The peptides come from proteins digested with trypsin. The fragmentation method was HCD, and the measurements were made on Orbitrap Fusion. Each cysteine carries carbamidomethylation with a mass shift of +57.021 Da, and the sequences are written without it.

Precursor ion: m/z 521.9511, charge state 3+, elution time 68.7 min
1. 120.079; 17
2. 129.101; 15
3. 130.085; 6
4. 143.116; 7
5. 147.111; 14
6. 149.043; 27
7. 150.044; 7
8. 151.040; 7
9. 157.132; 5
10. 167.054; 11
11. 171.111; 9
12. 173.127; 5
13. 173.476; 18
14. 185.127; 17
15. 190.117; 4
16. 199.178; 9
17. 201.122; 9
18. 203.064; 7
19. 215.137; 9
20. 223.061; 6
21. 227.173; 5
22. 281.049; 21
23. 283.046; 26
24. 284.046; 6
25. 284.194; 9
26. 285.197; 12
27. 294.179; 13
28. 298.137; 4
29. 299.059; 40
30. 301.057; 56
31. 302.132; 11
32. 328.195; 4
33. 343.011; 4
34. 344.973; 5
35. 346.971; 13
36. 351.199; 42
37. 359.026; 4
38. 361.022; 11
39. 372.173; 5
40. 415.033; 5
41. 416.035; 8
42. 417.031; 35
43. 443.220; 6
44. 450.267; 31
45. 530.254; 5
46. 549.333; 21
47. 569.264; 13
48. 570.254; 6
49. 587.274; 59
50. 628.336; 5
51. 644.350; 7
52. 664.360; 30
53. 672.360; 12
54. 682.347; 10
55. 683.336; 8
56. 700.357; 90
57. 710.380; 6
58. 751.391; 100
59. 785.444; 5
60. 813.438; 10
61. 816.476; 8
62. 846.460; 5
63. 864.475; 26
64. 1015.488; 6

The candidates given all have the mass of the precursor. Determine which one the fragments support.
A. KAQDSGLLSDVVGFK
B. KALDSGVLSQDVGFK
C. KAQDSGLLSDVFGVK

Answer: A, KAQDSGLLSDVVGFK. Compare the matched b and y ions: 15 for A, 4 for B and 13 for C.

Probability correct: 99%
Identified fragments:
y1+: 147.111
y2+: 294.179
y3+: 351.199
y4+: 450.267
y5+: 549.333
y6+: 664.360
y7+: 751.391
y8+: 864.475
b3+: 328.195
b4+: 443.220
b5+: 530.254
b6+: 587.274
b7+: 700.357
b8+: 813.438
b10+: 1015.488
y1-H2O+: 129.101
y1-NH3+: 130.085
y8-H2O+: 846.460
b6-H2O+: 569.264
b7-H2O+: 682.347
b7-NH3+: 683.336
a7+: 672.360
a8+: 785.444
internal GL-CO: 143.116
internal GL: 171.111
internal LS-CO: 173.127
internal LL-CO: 199.178
internal LS: 201.122
internal DS: 203.064
internal LL: 227.173
internal GLL: 284.194
internal SDV: 302.132
imm. F: 120.079